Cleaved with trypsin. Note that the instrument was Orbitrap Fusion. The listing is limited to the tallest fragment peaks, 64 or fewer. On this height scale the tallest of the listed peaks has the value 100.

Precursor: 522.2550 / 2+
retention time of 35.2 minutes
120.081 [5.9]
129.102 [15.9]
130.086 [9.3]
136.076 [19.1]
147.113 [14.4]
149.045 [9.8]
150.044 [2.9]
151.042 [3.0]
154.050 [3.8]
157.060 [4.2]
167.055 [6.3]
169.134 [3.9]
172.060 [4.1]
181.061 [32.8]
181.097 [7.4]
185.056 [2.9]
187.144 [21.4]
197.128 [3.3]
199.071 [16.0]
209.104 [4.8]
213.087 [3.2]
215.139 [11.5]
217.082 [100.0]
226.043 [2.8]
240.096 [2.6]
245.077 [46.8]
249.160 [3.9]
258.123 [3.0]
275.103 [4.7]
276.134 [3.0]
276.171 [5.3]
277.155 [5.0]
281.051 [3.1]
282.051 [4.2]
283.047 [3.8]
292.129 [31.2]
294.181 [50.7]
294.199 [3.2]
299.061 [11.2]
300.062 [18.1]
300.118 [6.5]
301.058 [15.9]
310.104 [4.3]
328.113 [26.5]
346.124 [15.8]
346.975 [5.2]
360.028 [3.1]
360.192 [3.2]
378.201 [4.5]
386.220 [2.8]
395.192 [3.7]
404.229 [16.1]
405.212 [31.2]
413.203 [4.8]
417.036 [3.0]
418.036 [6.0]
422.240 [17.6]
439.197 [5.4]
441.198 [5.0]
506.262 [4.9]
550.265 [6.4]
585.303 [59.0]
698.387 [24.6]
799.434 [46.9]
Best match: DETLYQFK (confidence 99%)
Modified residues: none | Precursor mass error: -1.6 ppm | Precursor neutral mass: 1042.495 Da | Order not fixed by the main ion series: D1-E2
Interpreted peaks: 120.081: imm. F | 129.102: y1-H2O+ | 130.086: y1-NH3+ | 136.076: imm. Y | 147.113: y1+ | 187.144: int TL-CO | 197.128: int TL-H2O | 215.139: int TL | 217.082: a2+ | 245.077: b2+ | 276.134: int QF | 276.171: y2-H2O+ | 277.155: y2-NH3+ | 292.129: int YQ | 294.181: y2+ | 328.113: b3-H2O+ | 346.124: b3+ | 360.192: int TLY-H2O | 378.201: int TLY | 404.229: y3-H2O+ | 405.212: y3-NH3+ | 422.240: y3+ | 439.197: int YQF | 441.198: b4-H2O+ | 506.262: int TLYQ | 585.303: y4+ | 698.387: y5+ | 799.434: y6+